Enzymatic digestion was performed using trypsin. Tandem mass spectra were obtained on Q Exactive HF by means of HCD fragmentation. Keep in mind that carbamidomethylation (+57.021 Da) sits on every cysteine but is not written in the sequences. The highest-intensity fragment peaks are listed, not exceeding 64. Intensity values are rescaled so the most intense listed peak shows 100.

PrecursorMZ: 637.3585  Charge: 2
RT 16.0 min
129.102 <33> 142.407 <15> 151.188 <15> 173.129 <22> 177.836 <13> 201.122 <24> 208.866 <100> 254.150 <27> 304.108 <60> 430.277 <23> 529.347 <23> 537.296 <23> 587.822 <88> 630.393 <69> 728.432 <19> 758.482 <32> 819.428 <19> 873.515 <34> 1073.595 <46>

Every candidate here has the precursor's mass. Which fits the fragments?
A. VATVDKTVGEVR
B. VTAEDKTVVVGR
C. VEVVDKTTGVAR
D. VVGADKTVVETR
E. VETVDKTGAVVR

Answer: B
The b and y ion matches total 1 for A, 9 for B, 1 for C, 1 for D and 1 for E.

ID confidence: 99%
Ion assignments: y4+ 430.28, y5+ 529.35, y6+ 630.39, y7+ 758.48, y8+ 873.52, y10+ 1073.60, y10++ 537.30, y11++ 587.82, b2+ 201.12, b3-H2O+ 254.15, a2+ 173.13